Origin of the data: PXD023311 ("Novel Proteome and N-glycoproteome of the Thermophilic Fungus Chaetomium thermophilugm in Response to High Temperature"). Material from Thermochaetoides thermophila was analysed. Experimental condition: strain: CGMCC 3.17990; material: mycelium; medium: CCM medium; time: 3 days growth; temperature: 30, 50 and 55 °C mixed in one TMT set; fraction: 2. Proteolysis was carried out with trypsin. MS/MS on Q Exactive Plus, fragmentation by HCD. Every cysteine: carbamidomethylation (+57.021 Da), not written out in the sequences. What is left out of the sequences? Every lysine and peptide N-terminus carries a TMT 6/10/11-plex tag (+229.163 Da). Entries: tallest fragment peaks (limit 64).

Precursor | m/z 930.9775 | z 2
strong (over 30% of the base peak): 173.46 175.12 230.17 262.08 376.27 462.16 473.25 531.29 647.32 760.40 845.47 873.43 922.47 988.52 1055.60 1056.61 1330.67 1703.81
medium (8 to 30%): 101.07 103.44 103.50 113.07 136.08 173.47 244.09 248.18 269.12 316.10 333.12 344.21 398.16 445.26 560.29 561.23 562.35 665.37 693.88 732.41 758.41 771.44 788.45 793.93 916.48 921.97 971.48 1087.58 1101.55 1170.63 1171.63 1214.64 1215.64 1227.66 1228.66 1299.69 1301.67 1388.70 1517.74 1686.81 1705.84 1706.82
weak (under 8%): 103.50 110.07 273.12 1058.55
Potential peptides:
1. NESSLLDVQDLQDR 99%
Modified residues: only the fixed ones; Calculated monoisotopic mass: 1859.9428 Da; Error: -1.3 ppm; Backbone bonds with an ion: 10 of 13; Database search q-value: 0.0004; From protein: GPN-loop GTPase 2 (CTHT_0034560, G0S6D8); Position in protein: 275-288; Species: Chaetomium thermophilum; Order not fixed by the main ion series: L6-D7, L11-D13
Marked peaks: 101.07 imm Q, 175.12 y1, 230.17 whole tag, 244.09 int. QD, 273.12 y2-NH3, 344.21 b1, 445.26 a2, 473.25 b2, 531.29 y4, 560.29 b3, 647.32 b4, 732.41 a5, 760.40 b5, 921.97 parent-H2O^2, 922.47 parent-NH3^2, 971.48 b7-NH3, 988.52 b7, 1087.58 b8, 1101.55 y9, 1214.64 y10, 1215.64 b9, 1301.67 y11, 1330.67 b10, 1388.70 y12, 1517.74 y13